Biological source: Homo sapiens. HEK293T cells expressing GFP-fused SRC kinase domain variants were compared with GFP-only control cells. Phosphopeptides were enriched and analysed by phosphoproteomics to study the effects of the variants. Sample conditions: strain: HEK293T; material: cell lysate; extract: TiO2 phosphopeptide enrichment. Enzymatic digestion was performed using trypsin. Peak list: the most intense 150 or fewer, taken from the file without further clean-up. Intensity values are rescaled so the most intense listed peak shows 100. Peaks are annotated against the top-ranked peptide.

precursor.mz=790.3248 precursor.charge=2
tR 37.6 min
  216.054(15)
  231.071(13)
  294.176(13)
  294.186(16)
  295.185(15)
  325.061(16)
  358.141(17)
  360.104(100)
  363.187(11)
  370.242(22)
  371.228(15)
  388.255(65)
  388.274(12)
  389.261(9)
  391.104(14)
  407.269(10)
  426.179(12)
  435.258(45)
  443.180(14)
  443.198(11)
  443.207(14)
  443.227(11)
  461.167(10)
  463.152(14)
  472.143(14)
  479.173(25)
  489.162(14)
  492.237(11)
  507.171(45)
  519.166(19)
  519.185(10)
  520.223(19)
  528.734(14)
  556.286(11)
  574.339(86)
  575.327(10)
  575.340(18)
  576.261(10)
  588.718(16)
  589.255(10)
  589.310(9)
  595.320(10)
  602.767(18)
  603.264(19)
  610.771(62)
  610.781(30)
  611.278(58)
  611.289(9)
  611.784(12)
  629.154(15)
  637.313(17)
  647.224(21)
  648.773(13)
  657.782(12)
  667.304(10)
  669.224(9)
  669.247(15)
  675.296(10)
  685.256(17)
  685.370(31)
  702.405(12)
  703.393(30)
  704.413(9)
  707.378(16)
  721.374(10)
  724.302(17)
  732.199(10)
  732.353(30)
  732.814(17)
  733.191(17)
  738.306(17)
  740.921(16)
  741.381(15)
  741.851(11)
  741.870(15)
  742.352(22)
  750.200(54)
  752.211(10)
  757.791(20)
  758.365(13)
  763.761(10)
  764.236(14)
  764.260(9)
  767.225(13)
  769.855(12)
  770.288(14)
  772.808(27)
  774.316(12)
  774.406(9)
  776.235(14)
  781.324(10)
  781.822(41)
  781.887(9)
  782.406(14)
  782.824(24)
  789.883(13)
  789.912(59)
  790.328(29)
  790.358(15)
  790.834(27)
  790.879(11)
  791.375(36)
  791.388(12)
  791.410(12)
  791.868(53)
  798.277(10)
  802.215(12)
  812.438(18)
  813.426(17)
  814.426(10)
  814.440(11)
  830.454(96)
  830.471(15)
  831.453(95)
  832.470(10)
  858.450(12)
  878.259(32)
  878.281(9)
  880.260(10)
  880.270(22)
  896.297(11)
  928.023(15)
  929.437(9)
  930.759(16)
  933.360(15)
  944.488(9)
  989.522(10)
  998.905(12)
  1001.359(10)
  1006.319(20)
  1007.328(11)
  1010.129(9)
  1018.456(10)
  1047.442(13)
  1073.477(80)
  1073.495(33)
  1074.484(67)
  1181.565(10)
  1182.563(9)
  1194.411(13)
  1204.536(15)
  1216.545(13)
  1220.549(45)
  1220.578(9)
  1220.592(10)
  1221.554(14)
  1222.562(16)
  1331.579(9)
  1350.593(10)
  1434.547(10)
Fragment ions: 388.255 y3 +QLK, 574.339 y4 +W, 830.454 y6 +QQ, 1073.477 y7 +Y[+79.9663], 1220.549 y8 +F, 610.781 y8 2+, 675.296 y9 2+ +E, 732.814 y10 2+ +D, 360.104 b3 +DDE, 507.171 b4 +F, 750.200 b5 +Y[+79.9663], 878.259 b6 +Q, 1006.319 b7 +Q, 370.242 y3-H2O, 371.228 y3-NH3, 685.370 y5-NH3, 813.426 y6-NH3, 528.734 y7-NH3 2+, 1331.579 y9-H2O, 724.302 y10-NH3 2+, 489.162 b4-H2O, 732.199 b5-H2O, 781.324 parent-H2O 2+, 781.822 parent-NH3 2+, 790.328 parent 2+, 443.207 internal QQW, 519.166 internal FY[+79.9663]Q, 556.286 internal QWQL, 647.224 internal FY[+79.9663]QQ, 389.261 y3 isotope, 575.340 y4 isotope, 790.834 parent 2+ isotope, 814.426 y6-NH3 isotope, 831.453 y6 isotope, 1007.328 b7 isotope, 1074.484 y7 isotope, 1221.554 y8 isotope, 1222.562 y8 2nd isotope
Match: DDEFY[+79.9663]QQWQLK
Estimated confidence: 99%
Modified residues: phosphorylation on Y5
Monoisotopic mass: 1578.6392 Da
Backbone bonds with an ion: 8 of 10
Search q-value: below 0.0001
Precursor neutral mass: 1578.635 Da